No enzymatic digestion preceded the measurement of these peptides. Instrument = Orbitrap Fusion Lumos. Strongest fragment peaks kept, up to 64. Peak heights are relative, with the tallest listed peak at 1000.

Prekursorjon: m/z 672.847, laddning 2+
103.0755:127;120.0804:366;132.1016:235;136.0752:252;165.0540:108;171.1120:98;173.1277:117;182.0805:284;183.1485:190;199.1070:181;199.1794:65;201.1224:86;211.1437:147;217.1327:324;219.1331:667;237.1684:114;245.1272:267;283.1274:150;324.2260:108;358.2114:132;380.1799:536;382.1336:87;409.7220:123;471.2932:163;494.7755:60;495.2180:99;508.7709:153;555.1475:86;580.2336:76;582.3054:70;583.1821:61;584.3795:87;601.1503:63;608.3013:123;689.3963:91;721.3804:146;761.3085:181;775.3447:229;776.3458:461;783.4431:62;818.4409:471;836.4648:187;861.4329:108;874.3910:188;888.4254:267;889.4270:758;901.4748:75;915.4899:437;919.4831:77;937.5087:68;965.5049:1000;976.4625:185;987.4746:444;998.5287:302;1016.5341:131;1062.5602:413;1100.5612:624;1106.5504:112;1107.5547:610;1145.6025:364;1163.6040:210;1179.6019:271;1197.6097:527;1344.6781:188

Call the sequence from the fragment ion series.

The precursor m/z of 672.847 at charge 2+ translates to a neutral mass of 1343.679 Da.

y series | from C-terminus | start H2O + H+ (19.018):
y1 182.0805: +163.0627 = Y
y2 283.1274: +101.0469 = T
y3 380.1799: +97.0525 = P
y(n) 761.3085: +381.1286 = unidentified residues
y(n) 874.3910: +113.0825 = L/I
y(n) 987.4746: +113.0836 = L/I
y(n) 1100.5612: +113.0866 = L/I
y(n) 1197.6097: +97.0485 = P
Delta (MH+ - last y): 147.08 = F

The b series is read from the N-terminus and starts from a proton (1.007):
b2 245.1272: +244.1199 = a mass that would fit F + P, or L/I + M
b3 358.2114: +113.0842 = L/I
b4 471.2932: +113.0818 = L/I
b5 584.3795: +113.0863 = L/I
b7 836.4648: +252.0853 = a mass that would fit D + H
b8 965.5049: +129.0401 = E
b9 1062.5602: +97.0553 = P
b10 1163.6040: +101.0438 = T
Difference between MH+ less water and the last b ion: 163.07 = Y

Sequence with mass gaps: FPLLL{252.0853}EPTY. Leu and Ile weigh the same, so both are written L.

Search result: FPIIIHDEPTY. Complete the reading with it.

HD accounts for the 252.0853 gap (calc. 252.086).
Its calculated mass is 1343.676 Da, and the precursor gives 1343.679.

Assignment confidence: very strong
Explained peaks: 120.08 (F immonium) | 136.08 (Y immonium) | 171.11 (PT-28 internal) | 182.08 (y_1) | 183.15 (PI-28 internal) | 199.11 (PT internal) | 211.14 (PI internal) | 217.13 (a_2) | 245.13 (b_2) | 283.13 (y_2) | 324.23 (PII internal) | 358.21 (b_3) | 380.18 (y_3) | 382.13 (HDE internal) | 471.29 (b_4) | 495.22 (IHDE internal) | 582.31 (b_10^2) | 584.38 (b_5) | 689.40 (PIIIHD internal) | 761.31 (y_6) | 836.46 (b_7) | 874.39 (y_7) | 937.51 (a_8) | 965.50 (b_8) | 987.47 (y_8) | 1062.56 (b_9) | 1100.56 (y_9) | 1145.60 (b_10-18) | 1163.60 (b_10) | 1179.60 (y_10-18) | 1197.61 (y_10) | 1344.68 (precursor)